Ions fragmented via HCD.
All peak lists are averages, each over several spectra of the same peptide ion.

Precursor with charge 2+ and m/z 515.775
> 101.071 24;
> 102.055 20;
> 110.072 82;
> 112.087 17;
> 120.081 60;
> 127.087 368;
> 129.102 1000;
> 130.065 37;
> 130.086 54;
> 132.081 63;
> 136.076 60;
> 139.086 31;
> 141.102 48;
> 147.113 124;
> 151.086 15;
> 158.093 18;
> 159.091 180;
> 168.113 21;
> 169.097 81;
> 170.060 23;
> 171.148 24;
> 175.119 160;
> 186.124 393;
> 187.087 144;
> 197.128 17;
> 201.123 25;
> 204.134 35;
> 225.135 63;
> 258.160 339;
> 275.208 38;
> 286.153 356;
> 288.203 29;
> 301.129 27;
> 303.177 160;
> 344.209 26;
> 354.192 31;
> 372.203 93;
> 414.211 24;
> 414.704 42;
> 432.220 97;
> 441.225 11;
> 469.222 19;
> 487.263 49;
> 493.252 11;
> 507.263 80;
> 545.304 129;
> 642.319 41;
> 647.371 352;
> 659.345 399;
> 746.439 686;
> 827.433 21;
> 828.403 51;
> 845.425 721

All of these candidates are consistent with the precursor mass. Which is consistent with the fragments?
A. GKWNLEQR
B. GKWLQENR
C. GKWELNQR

Answer: A (GKWNLEQR).

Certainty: 99%
Marked peaks: 101.071 Imm-Q, 102.055 Imm-E, 112.087 Imm-R-NH3, 158.093 y1-NH3, 159.091 Imm-W, 168.113 b2-H2O, 169.097 b2-NH3, 175.119 y1, 186.124 b2, 286.153 y2-NH3, 301.129 int WN, 303.177 y2, 344.209 a3, 354.192 b3-H2O, 372.203 b3, 414.211 y3-H2O, 414.704 y6-NH3++, 432.220 y3, 469.222 b4-NH3, 487.263 y7++, 507.263 precursor-NH3++, 545.304 y4, 642.319 y5-NH3, 659.345 y5, 828.403 y6-NH3, 845.425 y6